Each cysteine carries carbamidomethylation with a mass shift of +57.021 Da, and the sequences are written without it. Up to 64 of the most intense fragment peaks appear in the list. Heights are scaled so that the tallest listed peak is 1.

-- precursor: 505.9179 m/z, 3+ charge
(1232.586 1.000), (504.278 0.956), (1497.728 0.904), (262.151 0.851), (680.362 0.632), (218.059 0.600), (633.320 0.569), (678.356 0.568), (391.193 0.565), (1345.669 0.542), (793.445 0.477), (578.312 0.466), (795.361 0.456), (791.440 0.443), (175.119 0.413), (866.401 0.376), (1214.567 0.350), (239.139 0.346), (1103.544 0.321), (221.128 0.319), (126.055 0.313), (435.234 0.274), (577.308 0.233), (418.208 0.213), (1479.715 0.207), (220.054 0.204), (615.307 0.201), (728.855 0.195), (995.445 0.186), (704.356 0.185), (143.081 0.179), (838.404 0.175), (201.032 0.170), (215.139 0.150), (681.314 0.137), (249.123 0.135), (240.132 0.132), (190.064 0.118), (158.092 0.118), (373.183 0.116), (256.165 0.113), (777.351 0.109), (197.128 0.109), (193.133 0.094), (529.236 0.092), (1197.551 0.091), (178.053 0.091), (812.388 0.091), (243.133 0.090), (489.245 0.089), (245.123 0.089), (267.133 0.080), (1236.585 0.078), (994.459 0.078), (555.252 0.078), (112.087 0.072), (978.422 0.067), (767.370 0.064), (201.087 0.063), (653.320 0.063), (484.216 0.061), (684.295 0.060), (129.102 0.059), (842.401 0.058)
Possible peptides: {"[+42.0106]-QLERENAELESR": "low, 45%"}
Peak annotations: 112.09 [immonium R-NH3], 143.08 [a1+], 158.09 [y1-NH3+], 175.12 [y1+], 201.09 [internal-AE], 215.14 [internal-LE-CO], 243.13 [internal-LE], 245.12 [y2-NH3+], 256.17 [a2+], 262.15 [y2+], 267.13 [b2-NH3+], 373.18 [y3-H2O+], 391.19 [y3+], 504.28 [y4+], 529.24 [internal-EREN], 615.31 [y5-H2O+], 633.32 [y5+], 681.31 [b5-NH3+], 704.36 [y6+], 795.36 [b6-NH3+], 812.39 [b6+], 866.40 [b7-NH3+], 994.46 [b8-H2O+], 995.45 [b8-NH3+], 1103.54 [y9+], 1214.57 [y10-H2O+], 1232.59 [y10+], 1236.59 [b10-H2O+], 1345.67 [y11+]

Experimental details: Sample: Homo sapiens. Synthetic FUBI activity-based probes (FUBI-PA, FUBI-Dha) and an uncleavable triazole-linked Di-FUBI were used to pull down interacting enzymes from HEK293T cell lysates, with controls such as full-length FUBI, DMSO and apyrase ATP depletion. Experimental condition: strain: HEK293T; material: cell lysate pulldown; extract: neutravidin affinity pulldown. Enzyme: trypsin. Data were collected on Orbitrap Exploris 480. Fragments with a clear isotope pattern were recalculated as singly charged ions.